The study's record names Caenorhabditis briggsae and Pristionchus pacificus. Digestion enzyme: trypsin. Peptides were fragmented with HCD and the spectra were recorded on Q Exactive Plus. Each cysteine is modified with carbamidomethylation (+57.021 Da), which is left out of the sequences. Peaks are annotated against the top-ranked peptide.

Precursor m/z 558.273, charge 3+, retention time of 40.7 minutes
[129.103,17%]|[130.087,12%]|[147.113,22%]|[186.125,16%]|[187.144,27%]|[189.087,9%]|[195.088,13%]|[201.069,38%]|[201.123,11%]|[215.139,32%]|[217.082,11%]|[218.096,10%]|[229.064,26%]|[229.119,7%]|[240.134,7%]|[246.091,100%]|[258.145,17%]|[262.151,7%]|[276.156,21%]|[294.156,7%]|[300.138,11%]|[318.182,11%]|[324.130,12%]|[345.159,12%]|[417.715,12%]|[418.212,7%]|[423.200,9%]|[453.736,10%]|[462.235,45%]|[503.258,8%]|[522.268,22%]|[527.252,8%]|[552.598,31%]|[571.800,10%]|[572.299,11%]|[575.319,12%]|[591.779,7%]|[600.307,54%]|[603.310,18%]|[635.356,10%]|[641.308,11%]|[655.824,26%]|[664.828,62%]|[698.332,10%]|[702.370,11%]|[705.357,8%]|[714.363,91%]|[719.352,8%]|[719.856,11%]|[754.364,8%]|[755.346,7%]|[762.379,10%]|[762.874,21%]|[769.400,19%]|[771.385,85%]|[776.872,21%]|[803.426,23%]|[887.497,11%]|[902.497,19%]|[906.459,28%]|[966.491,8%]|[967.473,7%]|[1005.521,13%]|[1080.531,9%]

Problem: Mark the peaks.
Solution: 129.103 [y1-H2O], 130.087 [y1-NH3], 147.113 [y1], 195.088 [int GH], 201.123 [int VE-CO], 218.096 [a2], 229.064 [b2-NH3], 229.119 [int VE], 246.091 [b2], 258.145 [y2-H2O], 276.156 [y2], 294.156 [int GHV], 324.130 [int EGH], 345.159 [b3], 423.200 [int VEGH], 453.736 [y7(2+)], 462.235 [y3], 552.598 [precursor-NH3(3+)], 571.800 [y9(2+)], 572.299 [y9(2+) iso1], 575.319 [y4], 600.307 [y10(2+)], 655.824 [y11-H2O(2+)], 664.828 [y11(2+)], 705.357 [y12-H2O(2+)], 714.363 [y12(2+)], 762.379 [y13-H2O(2+)], 762.874 [y13-NH3(2+)], 769.400 [y6], 771.385 [y13(2+)], 906.459 [y7], 1005.521 [y8]

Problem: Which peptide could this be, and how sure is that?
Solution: MNVEGHVHGHIWEK, 0.99

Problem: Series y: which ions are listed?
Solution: y1, y2, y3, y4, y6, y7, y8, y9, y10, y11, y12 and y13.

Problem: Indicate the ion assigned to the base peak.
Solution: The signal at m/z 246.091 is annotated b2: the first 2 residues (MN), charge 1+.

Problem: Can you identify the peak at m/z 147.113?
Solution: m/z 147.113 is labelled y1, which refers to the last residue (K), charge 1+.